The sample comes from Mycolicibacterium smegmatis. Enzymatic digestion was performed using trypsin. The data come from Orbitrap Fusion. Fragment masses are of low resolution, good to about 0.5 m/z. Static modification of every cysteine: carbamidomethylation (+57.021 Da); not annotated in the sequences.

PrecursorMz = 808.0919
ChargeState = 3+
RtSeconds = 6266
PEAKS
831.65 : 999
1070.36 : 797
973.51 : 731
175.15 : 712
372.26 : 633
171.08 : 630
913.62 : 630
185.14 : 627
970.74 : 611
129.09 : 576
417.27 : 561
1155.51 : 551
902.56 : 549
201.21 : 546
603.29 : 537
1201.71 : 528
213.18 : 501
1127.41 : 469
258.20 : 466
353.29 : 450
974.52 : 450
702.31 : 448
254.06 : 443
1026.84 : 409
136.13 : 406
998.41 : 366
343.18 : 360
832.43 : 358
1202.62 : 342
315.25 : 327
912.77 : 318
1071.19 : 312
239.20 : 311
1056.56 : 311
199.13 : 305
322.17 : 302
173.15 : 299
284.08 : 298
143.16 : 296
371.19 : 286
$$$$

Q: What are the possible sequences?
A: IGLSINYAGGFKDIAAEVADLER (confidence 99%)

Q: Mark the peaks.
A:
Imm-Y	136.13
a2	143.16
b2	171.08
y1	175.15
b3	284.08
b4-H2O	353.29
b4	371.19
y3	417.27
y5	603.29
y6	702.31
y16^2+ or y7	831.65
y8	902.56
y9	973.51
y9 M+1	974.52
y19^2+	1026.84
y20^2+	1070.36
y22^2+	1155.51
y11	1201.71
y11 M+1	1202.62

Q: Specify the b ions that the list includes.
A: b2, b3 and b4.